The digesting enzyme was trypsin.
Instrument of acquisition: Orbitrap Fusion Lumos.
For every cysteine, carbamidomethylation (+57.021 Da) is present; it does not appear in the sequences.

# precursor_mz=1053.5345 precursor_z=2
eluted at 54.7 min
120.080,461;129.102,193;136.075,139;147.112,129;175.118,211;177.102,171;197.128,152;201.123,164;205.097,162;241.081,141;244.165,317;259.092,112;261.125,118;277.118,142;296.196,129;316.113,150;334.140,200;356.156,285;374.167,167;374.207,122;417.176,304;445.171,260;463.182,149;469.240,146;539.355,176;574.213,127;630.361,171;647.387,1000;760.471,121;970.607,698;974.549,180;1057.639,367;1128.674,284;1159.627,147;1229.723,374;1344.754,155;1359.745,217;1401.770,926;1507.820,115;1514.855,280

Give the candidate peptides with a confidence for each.
  EEGFEIGDTASPIIPLYVR, probability 0.90

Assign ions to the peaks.
mz,ion
175.118,y1 +R
647.387,y5
760.471,y6 +I
970.607,y8 +PI
1057.639,y9 +S
1128.674,y10 +A
1229.723,y11 +T
1344.754,y12 +D
1401.770,y13 +G
1514.855,y14 +I
259.092,b2 +EE
316.113,b3 +G
463.182,b4 +F
630.361,y5-17
241.081,b2-18
445.171,b4-18
574.213,b5-18
177.102,int GF-28
205.097,int GF
277.118,int FE
334.140,int EGF
374.207,int PLY
120.080,immonium F
136.075,immonium Y

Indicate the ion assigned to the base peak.
It is y5 at m/z 647.387: the last 5 residues (PLYVR), charge 1+.